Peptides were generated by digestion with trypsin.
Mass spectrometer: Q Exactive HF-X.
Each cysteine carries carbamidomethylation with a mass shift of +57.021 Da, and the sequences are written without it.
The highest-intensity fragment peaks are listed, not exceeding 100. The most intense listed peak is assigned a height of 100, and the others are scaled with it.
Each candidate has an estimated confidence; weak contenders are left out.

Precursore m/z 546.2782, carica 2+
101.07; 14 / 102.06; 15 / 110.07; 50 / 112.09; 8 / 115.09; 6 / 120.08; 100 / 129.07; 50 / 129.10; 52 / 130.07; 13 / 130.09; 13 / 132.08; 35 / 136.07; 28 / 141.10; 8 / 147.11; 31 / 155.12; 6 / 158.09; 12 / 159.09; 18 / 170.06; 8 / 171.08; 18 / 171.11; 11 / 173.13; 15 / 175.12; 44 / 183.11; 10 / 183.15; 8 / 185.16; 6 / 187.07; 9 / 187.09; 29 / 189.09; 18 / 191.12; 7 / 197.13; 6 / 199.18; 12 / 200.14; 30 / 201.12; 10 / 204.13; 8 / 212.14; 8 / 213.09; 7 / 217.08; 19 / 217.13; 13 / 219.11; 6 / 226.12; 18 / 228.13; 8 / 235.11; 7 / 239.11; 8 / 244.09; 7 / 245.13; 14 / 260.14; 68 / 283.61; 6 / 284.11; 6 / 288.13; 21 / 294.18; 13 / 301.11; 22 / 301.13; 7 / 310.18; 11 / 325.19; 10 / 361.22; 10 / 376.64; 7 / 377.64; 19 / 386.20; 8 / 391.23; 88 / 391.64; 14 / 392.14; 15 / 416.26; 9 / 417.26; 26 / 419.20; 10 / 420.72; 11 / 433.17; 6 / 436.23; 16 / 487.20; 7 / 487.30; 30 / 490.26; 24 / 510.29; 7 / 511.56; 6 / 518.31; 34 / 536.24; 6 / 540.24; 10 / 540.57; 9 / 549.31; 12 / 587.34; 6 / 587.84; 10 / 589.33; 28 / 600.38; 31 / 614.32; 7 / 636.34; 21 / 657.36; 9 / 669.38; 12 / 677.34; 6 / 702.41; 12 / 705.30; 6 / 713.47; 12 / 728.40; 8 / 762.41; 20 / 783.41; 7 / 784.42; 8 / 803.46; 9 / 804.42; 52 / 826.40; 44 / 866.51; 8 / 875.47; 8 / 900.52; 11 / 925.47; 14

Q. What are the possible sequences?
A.
1. TWGENIPFK - near certain, 98%

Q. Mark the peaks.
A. 102.06 [Imm-E]; 120.08 [Imm-F]; 129.10 [y1-H2O]; 130.09 [y1-NH3]; 147.11 [y1]; 159.09 [Imm-W]; 260.14 [a2]; 288.13 [b2]; 294.18 [y2]; 301.11 [internal GEN]; 325.19 [internal NIP]; 391.23 [y3]; 487.20 [internal WGEN]; 804.42 [y7]

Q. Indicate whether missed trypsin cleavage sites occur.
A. No missed cleavages.

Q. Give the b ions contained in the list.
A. b2.

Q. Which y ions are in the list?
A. y1, y2, y3 and y7.